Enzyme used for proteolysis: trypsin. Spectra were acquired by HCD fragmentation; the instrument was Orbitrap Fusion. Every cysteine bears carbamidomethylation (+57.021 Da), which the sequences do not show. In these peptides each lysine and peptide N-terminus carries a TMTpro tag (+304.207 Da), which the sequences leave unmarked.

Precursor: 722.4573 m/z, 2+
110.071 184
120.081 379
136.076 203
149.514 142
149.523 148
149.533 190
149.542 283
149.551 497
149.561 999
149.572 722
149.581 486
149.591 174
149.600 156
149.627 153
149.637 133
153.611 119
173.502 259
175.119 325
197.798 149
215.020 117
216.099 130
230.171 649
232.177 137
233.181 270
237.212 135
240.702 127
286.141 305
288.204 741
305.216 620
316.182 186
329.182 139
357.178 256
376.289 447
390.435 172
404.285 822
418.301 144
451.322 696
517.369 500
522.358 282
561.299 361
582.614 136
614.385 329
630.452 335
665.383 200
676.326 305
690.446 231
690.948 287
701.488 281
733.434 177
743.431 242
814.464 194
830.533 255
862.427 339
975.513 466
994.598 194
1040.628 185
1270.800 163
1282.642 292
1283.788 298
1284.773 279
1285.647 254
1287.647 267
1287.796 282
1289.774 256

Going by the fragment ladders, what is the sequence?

The precursor appears at m/z 722.4573 with charge 2+; its neutral mass is 1442.900 Da.

y series, C-terminal end first, starting from the mass of water plus a proton (19.018):
y1 451.322: +432.304 = K(+304.21)
y2 614.385: +163.063 = Y
y3 743.431: +129.046 = E
y4 814.464: +71.033 = A
y6 1040.628: +226.164 = a mass that would fit L/I + L/I
Delta mass, final y ion to intact peptide (MH+): 403.28 = V with the terminal +304.21

b series, read from the N-terminus, beginning at a proton (1.007):
b1 404.285: +403.278 = V with the terminal +304.21
b2 517.369: +113.084 = L/I
b3 630.452: +113.083 = L/I
b4 701.488: +71.036 = A
b5 830.533: +129.045 = E
How far from the last b ion to MH+ minus water? 595.36 = maybe K(+304.21) + Y; order not shown

matched_peptide = VLLAEYK; calculated_mass = 1442.899 Da. The mass differences alone cannot distinguish L from I.

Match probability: 99%
Fragment assignments: imm. Y = 136.076, tag ion = 305.216, a1 = 376.289, b1 = 404.285, y1 = 451.322, b2 = 517.369, y2 = 614.385, b3 = 630.452, b4 = 701.488, y3 = 743.431, y4 = 814.464, b5 = 830.533, y6 = 1040.628